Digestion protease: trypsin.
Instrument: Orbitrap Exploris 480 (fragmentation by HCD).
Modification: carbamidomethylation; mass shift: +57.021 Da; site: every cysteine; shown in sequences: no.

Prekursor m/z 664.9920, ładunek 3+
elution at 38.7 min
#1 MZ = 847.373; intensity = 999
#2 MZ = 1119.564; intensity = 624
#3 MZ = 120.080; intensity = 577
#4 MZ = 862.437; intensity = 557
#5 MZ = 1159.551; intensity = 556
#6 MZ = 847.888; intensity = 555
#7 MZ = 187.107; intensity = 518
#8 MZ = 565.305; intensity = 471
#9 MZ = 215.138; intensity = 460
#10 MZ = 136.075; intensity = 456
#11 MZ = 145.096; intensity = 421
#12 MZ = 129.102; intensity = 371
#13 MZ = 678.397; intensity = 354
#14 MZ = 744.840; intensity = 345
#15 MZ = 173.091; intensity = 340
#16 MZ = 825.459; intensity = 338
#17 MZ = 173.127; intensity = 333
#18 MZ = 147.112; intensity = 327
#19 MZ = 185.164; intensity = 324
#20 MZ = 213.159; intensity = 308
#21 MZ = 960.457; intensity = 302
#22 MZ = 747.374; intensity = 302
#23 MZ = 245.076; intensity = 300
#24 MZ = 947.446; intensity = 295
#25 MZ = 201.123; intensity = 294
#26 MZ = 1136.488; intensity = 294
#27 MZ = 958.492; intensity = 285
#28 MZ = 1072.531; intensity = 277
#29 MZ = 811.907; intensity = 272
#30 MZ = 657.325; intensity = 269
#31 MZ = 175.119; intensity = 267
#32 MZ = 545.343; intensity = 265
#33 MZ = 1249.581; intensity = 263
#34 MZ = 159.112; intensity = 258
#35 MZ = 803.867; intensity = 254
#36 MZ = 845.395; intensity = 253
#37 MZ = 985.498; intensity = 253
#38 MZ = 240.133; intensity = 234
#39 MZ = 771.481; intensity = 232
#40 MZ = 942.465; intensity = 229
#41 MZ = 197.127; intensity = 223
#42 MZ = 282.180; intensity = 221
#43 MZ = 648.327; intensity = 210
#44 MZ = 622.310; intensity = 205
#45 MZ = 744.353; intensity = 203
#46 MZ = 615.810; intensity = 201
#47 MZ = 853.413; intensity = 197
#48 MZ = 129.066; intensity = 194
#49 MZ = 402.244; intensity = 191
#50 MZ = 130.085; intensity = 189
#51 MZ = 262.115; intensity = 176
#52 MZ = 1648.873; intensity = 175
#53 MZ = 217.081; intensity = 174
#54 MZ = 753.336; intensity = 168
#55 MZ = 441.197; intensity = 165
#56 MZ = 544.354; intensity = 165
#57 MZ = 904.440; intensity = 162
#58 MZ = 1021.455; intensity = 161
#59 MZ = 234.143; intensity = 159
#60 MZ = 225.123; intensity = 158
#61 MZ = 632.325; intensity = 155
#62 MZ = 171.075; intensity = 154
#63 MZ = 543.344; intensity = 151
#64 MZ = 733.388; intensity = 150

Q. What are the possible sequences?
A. {"VSISTQQLDDMDDLREK": 0.99}

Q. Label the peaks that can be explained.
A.
y1 +K 147.112
y4 +LRE 545.343
y8 1021.455
y9 +D 1136.488
y10 +L 1249.581
y12++ +QQ 753.336
y13++ +T 803.867
y14++ +S 847.373
y16++ +SI 947.446
b2 +VS 187.107
y1-H2O 129.102
y1-NH3 130.085
y12-H2O++ 744.353
y12-NH3++ 744.840
b3-H2O 282.180
a2 159.112

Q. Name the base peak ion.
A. It is y14++ at m/z 847.373: the last 14 residues (STQQLDDMDDLREK), charge 2+.

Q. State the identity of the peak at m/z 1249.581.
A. The signal at m/z 1249.581 corresponds to y10, namely the last 10 residues (LDDMDDLREK), charge 1+.